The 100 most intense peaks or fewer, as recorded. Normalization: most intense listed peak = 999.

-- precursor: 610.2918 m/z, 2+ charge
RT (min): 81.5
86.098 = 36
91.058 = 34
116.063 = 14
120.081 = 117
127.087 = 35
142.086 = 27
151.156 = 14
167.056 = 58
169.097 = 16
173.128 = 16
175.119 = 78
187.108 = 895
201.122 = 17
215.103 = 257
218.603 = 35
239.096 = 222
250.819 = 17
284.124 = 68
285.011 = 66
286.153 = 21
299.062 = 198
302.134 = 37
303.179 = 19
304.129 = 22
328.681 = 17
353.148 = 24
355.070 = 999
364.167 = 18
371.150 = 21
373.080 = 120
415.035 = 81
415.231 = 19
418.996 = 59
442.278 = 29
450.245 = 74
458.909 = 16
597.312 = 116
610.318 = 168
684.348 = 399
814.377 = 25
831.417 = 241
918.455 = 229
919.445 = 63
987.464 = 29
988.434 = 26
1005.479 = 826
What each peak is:
  175.12 y_1
  303.18 y_2
  450.25 y_3
  597.31 y_4
  684.35 y_5
  831.42 y_6
  918.46 y_7
  1005.48 y_8
  215.10 b_2
  302.13 b_3
  286.15 y_2-NH3
  814.38 y_6-NH3
  987.46 y_8-H2O
  284.12 b_3-H2O
  371.15 b_4-H2O
  187.11 a_2
  120.08 immonium F
Top hit: DVSSFSFFQR
Posterior probability: 0.99
Other possibilities: none close
Calculated monoisotopic mass: 1218.5669 Da; Matched intensity: 58%; Taxon: Homo sapiens; Precursor neutral mass: 1218.569 Da

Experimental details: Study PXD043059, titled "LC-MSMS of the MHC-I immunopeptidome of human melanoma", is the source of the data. The sample was sourced from Homo sapiens. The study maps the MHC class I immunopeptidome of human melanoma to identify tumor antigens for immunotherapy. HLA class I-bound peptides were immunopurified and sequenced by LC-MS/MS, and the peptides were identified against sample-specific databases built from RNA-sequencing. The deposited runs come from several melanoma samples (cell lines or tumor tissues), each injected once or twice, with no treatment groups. Sample details: extract: MHC class I immunoprecipitated peptides. No protease step here; the peptides were measured undigested. The instrument used was orbitrap.